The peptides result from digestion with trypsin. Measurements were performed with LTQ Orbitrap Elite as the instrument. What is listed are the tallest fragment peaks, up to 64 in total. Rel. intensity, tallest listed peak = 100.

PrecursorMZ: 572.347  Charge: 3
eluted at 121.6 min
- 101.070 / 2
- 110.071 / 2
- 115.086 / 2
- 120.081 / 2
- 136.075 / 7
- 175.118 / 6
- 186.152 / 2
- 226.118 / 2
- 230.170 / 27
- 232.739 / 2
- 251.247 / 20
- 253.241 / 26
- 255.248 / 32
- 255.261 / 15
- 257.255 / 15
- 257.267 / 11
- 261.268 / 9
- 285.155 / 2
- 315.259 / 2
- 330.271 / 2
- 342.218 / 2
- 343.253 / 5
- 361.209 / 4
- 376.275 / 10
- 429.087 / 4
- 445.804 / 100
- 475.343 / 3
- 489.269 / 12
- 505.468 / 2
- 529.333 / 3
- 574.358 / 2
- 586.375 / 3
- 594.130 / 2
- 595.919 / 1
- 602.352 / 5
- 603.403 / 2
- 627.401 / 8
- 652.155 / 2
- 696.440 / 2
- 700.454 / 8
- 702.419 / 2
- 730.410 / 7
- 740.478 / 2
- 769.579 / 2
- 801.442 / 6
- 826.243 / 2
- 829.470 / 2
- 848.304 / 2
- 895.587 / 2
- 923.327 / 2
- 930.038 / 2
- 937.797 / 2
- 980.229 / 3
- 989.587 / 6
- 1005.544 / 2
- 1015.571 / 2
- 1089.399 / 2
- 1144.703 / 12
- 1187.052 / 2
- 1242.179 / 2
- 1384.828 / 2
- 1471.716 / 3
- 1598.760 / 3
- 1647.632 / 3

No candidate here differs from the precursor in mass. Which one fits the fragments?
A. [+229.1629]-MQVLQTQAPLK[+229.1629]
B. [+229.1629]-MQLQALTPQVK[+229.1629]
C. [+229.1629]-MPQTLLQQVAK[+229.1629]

The answer is B. In terms of matched b and y ions, the counts are 4 for A, 10 for B and 2 for C.

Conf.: high, 99%
Fragment annotation: 101.070 (imm(Q)), 230.170 (intact tag), 342.218 (y4-NH3++), 361.209 (b1), 376.275 (y1), 475.343 (y2), 489.269 (b2), 574.358 (a3), 586.375 (y3-NH3), 602.352 (b3), 603.403 (y3), 700.454 (y4), 702.419 (a4), 730.410 (b4), 801.442 (b5), 1015.571 (b7)